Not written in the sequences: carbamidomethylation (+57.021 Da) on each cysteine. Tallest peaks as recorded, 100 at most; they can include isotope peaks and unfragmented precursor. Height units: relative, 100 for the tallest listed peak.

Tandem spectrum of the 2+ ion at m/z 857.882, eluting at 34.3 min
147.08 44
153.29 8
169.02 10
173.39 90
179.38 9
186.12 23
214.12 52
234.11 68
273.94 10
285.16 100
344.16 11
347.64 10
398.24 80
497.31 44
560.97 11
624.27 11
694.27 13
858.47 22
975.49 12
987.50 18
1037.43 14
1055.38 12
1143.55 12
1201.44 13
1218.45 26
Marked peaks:
mz,ion
147.08,y1
186.12,a2
214.12,b2
234.11,y2
285.16,b3
344.16,y3-H2O
398.24,b4
497.31,b5
624.27,y5
1218.45,y10
Potential peptides:
1) NVAIVYDSNDFDQSQ (confidence 0.99)
Intensity explained: 63%
Backbone bonds with an ion: 7 of 14
From protein: Leucine-specific-binding protein (livK, A0A0D8FQH3)
Residues: 187-201
Organism: Ferrimicrobium acidiphilum
Order not shown by the fragments: N1-V2, Y6-D10, F11-Q13

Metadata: Sample from Ferrimicrobium acidiphilum DSM 19497. Experimental condition: run type: fraction series; strain: DSM 19497; material: cells; fraction: basic reverse phase fraction 05. Protein digestion was performed with trypsin. Mass spectrometer: Orbitrap Fusion. Fragmentation method: HCD.